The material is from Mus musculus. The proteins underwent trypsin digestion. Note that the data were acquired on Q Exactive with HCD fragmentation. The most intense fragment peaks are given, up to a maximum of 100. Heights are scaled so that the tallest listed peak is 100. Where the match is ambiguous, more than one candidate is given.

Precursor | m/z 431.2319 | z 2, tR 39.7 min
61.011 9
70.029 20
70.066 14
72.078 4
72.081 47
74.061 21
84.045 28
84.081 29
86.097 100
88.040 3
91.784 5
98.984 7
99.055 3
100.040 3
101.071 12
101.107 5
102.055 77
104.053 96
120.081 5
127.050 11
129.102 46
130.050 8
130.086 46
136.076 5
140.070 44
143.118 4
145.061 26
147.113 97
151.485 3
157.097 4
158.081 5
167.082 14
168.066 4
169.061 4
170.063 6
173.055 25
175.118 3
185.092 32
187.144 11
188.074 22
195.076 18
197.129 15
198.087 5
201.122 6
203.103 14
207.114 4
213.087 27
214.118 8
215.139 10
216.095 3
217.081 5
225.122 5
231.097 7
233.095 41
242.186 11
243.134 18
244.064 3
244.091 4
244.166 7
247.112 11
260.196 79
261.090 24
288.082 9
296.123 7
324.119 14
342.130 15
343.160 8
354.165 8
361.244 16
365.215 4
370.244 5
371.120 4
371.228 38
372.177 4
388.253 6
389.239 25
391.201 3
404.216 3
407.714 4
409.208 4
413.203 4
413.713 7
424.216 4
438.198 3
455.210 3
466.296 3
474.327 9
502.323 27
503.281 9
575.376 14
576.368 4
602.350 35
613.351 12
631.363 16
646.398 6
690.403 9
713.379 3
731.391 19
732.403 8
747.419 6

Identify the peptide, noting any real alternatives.
ETELELK
Estimated probability: 0.99

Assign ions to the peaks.
86.097 [immonium L/I] | 147.113 [y(1)] | 260.196 [y(2)] | 102.055 [a(1)] | 129.102 [y(1)-H2O] | 130.086 [y(1)-NH3] | 371.228 [y(3)-H2O] | 84.081 [immonium K-NH3] | 84.045 [immonium E-H2O] | 213.087 [b(2)-H2O] | 502.323 [y(4)] | 389.239 [y(3)] | 74.061 [immonium T] | 631.363 [y(5)] | 342.130 [b(3)-H2O] | 203.103 [a(2)] | 613.351 [y(5)-H2O] | 242.186 [y(2)-H2O] | 354.165 [int ELE-H2O] | 231.097 [b(2)] | 101.107 [immonium K] | 372.177 [int ELE] | 455.210 [b(4)-H2O]